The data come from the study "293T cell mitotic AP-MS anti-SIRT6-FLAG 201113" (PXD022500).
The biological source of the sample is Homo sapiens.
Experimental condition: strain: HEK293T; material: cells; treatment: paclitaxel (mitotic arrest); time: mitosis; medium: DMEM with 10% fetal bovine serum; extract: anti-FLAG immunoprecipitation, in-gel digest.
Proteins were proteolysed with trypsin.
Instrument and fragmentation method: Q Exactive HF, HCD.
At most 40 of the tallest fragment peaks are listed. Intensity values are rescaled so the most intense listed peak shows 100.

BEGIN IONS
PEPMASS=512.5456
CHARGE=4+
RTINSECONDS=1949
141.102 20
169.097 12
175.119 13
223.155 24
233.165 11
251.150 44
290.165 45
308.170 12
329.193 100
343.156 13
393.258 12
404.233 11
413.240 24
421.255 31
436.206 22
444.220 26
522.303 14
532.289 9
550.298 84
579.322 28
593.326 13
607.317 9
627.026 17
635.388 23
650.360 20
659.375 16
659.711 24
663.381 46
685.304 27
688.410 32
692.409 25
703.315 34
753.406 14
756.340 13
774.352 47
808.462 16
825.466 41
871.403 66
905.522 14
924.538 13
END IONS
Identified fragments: 141.10 -> a2, 169.10 -> b2, 404.23 -> y6-H2O++, 413.24 -> y6++, 421.26 -> b4-NH3, 579.32 -> internal PIRPD, 593.33 -> y9++, 627.03 -> y15+++, 650.36 -> b6, 659.38 -> y16+++, 659.71 -> y16+++ M+1, 688.41 -> y5, 692.41 -> internal PIRPDI, 825.47 -> y6, 924.54 -> y7
Ranked matches: {"APIRPDIVNFVHTNLRK[+57.0215]": "15%", "APIRPDIVNFVH[+57.0215]TNLRK": "10%", "another sequence or form": "75%"}
The doubt is over which residue is modified.